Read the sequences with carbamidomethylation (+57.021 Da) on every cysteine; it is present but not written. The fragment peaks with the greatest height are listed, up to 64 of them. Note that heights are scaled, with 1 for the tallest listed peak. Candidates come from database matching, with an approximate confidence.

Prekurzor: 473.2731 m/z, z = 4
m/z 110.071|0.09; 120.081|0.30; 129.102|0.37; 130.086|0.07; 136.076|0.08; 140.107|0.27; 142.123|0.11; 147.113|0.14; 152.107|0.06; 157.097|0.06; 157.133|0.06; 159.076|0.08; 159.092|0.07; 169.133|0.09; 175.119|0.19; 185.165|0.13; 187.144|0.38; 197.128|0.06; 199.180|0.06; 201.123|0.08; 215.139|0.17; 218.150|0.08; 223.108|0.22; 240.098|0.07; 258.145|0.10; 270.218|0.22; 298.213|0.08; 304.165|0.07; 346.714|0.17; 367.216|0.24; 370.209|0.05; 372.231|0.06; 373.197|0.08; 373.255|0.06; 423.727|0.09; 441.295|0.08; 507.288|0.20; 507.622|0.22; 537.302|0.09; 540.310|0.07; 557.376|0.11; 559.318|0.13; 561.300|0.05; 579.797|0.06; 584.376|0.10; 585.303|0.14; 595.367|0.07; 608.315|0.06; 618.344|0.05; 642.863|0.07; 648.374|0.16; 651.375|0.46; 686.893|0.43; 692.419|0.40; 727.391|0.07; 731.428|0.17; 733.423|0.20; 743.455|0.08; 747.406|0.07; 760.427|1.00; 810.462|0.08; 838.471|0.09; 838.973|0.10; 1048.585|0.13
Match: LTGVFAPRPSTGPHK[Propionyl]LR (prob. 35%)
Observed mass: 1889.063 Da
Peak identities:
760.427,y13++
651.375,y11++
686.893,y12++
187.144,a2+
120.081,imm F
507.622,y13+++ iso1
507.288,y13+++
175.119,y1+
215.139,b2+
559.318,y15+++
1048.585,y9+
838.973,y15++ iso1
258.145,internal-TGV
110.071,imm H
838.471,y15++
540.310,y14+++
642.863,y11-NH3++
304.165,internal-GVF
197.128,b2-H2O+

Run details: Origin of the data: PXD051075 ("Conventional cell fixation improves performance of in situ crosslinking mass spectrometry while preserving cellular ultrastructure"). Species listed for the study: Escherichia coli and Homo sapiens. Sample conditions: strain: A549; material: cells; treatment: 4% formaldehyde fixation; dose: 1 mM labeling reagent; time: 30 min labeling; medium: Ham's F-12K with 10% FBS. Digestion of the proteins employed trypsin. The measurements used Orbitrap Eclipse as the mass spectrometer and HCD for fragmentation.